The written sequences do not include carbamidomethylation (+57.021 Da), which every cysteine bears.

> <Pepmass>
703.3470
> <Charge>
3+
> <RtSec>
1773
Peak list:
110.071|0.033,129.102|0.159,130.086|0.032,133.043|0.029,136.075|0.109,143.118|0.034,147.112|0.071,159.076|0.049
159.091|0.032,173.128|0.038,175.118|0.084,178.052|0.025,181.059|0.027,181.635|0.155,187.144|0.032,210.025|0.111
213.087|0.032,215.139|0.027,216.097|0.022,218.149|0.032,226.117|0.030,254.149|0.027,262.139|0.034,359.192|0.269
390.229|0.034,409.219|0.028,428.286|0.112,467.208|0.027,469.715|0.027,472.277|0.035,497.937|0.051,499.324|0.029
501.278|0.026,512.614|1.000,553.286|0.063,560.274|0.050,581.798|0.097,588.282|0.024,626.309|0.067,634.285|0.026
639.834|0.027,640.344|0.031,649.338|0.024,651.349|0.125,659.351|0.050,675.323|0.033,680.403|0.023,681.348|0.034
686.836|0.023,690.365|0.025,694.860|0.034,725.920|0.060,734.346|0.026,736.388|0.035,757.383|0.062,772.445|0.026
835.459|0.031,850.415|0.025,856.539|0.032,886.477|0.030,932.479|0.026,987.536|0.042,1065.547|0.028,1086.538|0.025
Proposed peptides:
1. ATVHDNKDGTYAVTYIPDK - 90%
Elemental formula: C93H142N24O32
Monoisotopic mass: 2107.0222 Da
Share of listed intensity explained: 23%
Bond coverage: 8 of 18
Source protein: Filamin-B (Flnb, Q80X90)
Location: 1566-1584
Neutral mass: 2107.019 Da
Stretches of unproven order: A1-H4, D5-G9, T10-A12, T14-Y15
Ion assignments:
ion	m/z
immonium H	110.071
y1-H2O	129.102
y1-NH3	130.086
immonium Y	136.075
y1	147.112
b3-H2O	254.149
y2	262.139
y3	359.192
b4	409.219
b9²⁺	469.715
y4	472.277
b13²⁺	686.836
y6	736.388
y7	835.459
y15²⁺	850.415

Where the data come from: Derived from Mus musculus. Experimental condition: material: keratinocytes; genotype: Cre-inducible TurboID-MAP3K1 transgenic. Digestion was done with trypsin. Instrument used: Orbitrap Eclipse. Fragmentation used: HCD.